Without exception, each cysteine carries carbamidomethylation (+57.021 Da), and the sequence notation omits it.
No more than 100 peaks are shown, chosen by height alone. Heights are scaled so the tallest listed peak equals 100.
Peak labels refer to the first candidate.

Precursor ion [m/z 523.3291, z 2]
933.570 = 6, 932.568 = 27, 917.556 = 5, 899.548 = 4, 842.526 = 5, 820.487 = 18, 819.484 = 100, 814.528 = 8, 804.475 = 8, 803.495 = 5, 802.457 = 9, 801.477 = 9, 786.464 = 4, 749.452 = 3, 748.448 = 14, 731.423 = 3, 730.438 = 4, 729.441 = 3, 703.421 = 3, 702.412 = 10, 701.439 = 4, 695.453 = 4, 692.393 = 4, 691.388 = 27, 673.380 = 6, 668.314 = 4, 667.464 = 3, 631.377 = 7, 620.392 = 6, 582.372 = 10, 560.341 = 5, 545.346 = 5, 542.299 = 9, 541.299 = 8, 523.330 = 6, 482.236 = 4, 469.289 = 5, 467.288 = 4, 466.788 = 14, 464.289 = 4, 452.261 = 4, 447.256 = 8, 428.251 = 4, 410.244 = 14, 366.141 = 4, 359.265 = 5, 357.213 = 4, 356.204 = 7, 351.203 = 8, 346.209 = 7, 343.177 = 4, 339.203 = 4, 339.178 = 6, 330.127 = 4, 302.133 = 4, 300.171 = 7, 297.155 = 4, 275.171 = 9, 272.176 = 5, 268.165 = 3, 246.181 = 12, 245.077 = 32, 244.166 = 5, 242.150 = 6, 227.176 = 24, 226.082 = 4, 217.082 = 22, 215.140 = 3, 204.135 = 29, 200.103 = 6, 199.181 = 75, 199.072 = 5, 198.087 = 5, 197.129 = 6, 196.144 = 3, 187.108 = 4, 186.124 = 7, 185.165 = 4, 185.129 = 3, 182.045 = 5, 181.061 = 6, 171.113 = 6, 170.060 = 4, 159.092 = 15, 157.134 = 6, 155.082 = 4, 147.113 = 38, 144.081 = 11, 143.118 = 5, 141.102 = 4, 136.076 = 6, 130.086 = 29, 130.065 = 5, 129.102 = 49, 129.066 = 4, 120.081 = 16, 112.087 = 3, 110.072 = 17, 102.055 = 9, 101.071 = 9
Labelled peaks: 819.484 [y7], 199.181 [a2], 129.102 [y1-H2O], 147.113 [y1], 130.086 [y1-NH3], 204.135 [y2], 932.568 [y8], 227.176 [b2], 820.487 [y7 isotope], 120.081 [immonium F], 410.244 [y7++], 466.788 [y8++], 748.448 [y6], 582.372 [b5], 802.457 [y7-NH3], 101.071 [immonium Q], 814.528 [a7], 351.203 [y3], 447.256 [y4-NH3], 356.204 [int(AQR)], 186.124 [y2-H2O], 523.330 [parent++], 620.392 [y5], 157.134 [int(LA-CO)], 933.570 [y8 isotope], 200.103 [int(AQ)], 842.526 [b7], 469.289 [int(LAQR)], 464.289 [y4], 187.108 [y2-NH3], 899.548 [b8], 467.288 [y8++ isotope], 695.453 [b6], 112.087 [immonium R-NH3], 749.452 [y6 isotope], 731.423 [y6-NH3], 185.129 [int(LA)], 667.464 [a6]
Proposed peptides:
- LLAQRLFGK - 0.99
Modified residues: none
Formula: C49H84N14O11
Monoisotopic mass: 1044.6444 Da
Intensity explained: 58%
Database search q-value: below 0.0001
From protein: Thioredoxin reductase 2, mitochondrial (Txnrd2, Q9JLT4)
Residues: 377-385
Protein's organism: Mus musculus
Order not shown by the fragments: none

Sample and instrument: Species of origin: Mus musculus. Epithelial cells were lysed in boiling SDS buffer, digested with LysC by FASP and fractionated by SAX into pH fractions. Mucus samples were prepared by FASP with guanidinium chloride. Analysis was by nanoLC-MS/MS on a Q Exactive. Recorded for this sample: fraction: SAX fraction pH 11. The technique used to fragment the peptides was HCD.